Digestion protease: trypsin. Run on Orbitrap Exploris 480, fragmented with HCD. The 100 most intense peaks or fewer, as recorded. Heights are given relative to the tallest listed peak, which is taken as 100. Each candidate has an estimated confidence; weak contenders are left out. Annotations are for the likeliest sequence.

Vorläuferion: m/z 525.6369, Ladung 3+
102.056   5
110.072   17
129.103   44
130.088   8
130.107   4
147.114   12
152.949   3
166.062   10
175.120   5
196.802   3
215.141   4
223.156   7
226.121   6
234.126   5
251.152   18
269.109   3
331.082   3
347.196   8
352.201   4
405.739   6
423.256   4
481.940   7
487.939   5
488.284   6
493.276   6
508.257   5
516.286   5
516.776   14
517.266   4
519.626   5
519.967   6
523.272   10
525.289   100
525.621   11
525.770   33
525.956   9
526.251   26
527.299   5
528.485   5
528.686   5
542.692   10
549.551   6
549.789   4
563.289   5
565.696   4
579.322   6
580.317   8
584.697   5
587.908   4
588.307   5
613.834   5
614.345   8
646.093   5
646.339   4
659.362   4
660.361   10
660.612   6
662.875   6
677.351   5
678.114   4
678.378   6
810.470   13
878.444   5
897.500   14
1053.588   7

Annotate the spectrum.
147.114 is y1 | 614.345 is y5 | 810.470 is y7 | 405.739 is y7++ | 897.500 is y8 | 1053.588 is y10 | 527.299 is y10++ | 662.875 is y13++ | 487.939 is y14+++ | 251.152 is b2 | 352.201 is b3 | 579.322 is b6 | 129.103 is y1-H2O | 130.088 is y1-NH3 | 223.156 is a2 | 519.626 is precursor-H2O+++ | 519.967 is precursor-NH3+++ | 110.072 is imm(H) | 130.107 is y1-H2O isotope

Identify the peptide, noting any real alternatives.
IHTGIGVSPVHMAKK
Reliability: almost certain